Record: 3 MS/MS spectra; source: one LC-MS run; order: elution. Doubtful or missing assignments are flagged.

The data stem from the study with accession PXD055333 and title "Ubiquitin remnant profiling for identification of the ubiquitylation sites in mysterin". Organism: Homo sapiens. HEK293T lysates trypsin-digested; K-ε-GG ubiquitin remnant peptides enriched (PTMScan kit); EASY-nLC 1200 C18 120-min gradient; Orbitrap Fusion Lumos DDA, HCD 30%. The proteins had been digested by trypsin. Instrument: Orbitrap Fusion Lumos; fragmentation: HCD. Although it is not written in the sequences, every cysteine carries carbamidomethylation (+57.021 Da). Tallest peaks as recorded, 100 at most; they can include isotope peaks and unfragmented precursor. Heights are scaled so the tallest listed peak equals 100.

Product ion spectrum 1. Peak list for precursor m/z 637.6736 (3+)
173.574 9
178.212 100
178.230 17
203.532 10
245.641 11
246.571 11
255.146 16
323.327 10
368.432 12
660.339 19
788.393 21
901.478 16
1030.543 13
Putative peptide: GSKPGK(+114.04)NVQLQENEIR, 45%; alternatively GSK(+114.04)PGKNVQLQENEIR, 15%
Observed mass: 1909.999 Da
Fragment matches for the leading candidate:
* 255.146 = b3-H2O
* 660.339 = y5
* 788.393 = y6
* 901.478 = y7

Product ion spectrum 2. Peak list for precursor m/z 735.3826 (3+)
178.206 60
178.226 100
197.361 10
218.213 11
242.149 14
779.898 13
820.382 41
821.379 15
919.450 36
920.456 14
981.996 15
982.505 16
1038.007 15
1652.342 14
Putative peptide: IQEFKPSNK(+114.04)VVQTDETAR, 60%
Observed mass: 2203.126 Da
Fragment matches:
* 242.149 = b2
* 779.898 = y13²⁺
* 820.382 = y7
* 821.379 = y7 iso1
* 919.450 = y8
* 920.456 = y8 iso1
* 981.996 = y16²⁺
* 982.505 = y16²⁺ iso1

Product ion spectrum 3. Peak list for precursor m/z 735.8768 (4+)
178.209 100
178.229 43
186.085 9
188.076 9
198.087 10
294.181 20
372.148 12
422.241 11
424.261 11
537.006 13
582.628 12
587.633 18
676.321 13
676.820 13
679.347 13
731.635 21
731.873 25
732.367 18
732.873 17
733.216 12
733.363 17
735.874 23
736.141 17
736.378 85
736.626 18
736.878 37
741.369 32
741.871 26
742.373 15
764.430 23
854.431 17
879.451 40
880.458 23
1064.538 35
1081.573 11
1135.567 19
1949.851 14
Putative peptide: EGVKTENNDHINLK(+114.04)VAGQDGSVVQFK, 70%; alternatively EGVK(+114.04)TENNDHINLKVAGQDGSVVQFK, 20%
Observed mass: 2939.478 Da
Fragment matches for the leading candidate:
* 294.181 = y2
* 422.241 = y3
* 676.321 = b12²⁺
* 676.820 = b12²⁺ iso1
* 735.874 = prec⁴⁺
* 764.430 = y7
* 879.451 = y8
* 880.458 = y8 iso1
* 1064.538 = y10
* 1135.567 = y11